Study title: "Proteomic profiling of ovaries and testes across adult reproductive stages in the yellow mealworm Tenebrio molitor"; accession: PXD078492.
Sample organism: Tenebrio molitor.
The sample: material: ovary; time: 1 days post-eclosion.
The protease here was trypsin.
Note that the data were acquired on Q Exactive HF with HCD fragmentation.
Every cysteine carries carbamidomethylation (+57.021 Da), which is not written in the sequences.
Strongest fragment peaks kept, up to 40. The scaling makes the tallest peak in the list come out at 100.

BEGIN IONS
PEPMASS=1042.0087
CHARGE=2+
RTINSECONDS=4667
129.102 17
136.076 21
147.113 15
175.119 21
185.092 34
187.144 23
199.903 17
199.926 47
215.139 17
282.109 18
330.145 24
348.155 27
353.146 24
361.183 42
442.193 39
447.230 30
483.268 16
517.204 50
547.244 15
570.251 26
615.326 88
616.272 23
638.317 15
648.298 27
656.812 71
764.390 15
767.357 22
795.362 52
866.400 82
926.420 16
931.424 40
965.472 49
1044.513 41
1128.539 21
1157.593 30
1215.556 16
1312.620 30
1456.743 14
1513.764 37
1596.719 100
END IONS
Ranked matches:
#1 DPSAAQGGEIILGGSDPAHYK | good
Mods: none
Monoisotopic mass: 2082.0018 Da
Error: +0.5 ppm
Matched intensity: 37%
Backbone bonds with an ion: 9 of 20
Measured neutral mass: 2082.003 Da
Order not fixed by the main ion series: D1-A5, G8-I10, G13-D16, P17-A18, H19-Y20
Explained peaks:
m/z 147.113: y1
m/z 447.230: y3
m/z 615.326: y5
m/z 931.424: y9
m/z 1044.513: y10
m/z 1157.593: y11
m/z 1456.743: y14
m/z 1513.764: y15
m/z 442.193: b5
m/z 570.251: b6
m/z 926.420: b10
m/z 129.102: y1-H2O
m/z 282.109: b3-H2O
m/z 353.146: b4-H2O
m/z 185.092: a2
m/z 136.076: imm Y